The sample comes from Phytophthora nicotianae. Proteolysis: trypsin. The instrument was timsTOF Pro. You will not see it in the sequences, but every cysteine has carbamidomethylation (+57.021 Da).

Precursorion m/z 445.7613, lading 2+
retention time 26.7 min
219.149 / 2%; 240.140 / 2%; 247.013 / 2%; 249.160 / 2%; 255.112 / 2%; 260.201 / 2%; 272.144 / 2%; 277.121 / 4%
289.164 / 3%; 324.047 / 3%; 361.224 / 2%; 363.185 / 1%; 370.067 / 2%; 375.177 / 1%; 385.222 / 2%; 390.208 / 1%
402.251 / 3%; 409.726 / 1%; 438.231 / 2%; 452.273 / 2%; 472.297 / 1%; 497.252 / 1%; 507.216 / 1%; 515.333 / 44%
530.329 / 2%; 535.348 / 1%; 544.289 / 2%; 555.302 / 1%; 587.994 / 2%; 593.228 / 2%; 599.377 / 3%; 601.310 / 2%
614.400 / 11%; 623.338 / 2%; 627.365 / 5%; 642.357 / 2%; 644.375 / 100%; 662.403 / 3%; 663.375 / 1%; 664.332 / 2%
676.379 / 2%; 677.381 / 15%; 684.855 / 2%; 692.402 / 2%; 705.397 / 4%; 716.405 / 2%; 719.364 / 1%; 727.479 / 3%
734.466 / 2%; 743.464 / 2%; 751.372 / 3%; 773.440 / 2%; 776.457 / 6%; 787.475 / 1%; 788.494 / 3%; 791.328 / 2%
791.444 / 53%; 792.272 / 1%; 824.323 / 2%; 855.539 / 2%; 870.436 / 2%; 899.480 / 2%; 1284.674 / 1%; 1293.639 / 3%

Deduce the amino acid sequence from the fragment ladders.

The precursor has m/z 445.7613 and charge 2+, which gives a neutral mass of 889.508 Da.

y series read C-terminus first; origin at water plus a proton (19.018):
y2 289.164: +270.146 = a mass that would fit N + R
y3 402.251: +113.087 = L/I
y4 515.333: +113.082 = L/I
y5 644.375: +129.042 = E
y6 791.444: +147.069 = F
What is left from the last y ion to MH+: 99.07 = V

These singly charged ions give only part of the sequence: VFELL<270.146>. L stands for leucine or isoleucine, which have the same mass.

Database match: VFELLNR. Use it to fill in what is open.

The gap of 270.146 is NR, calculated 270.144.
Total: 889.502 Da calculated, 889.508 Da from the precursor.

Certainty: high, 99%
Peaks accounted for: 289.164: y2, 402.251: y3, 515.333: y4, 644.375: y5, 791.444: y6, 716.405: b6, 385.222: y3-NH3, 773.440: y6-H2O, 219.149: a2, 277.121: internal FE, 390.208: internal FEL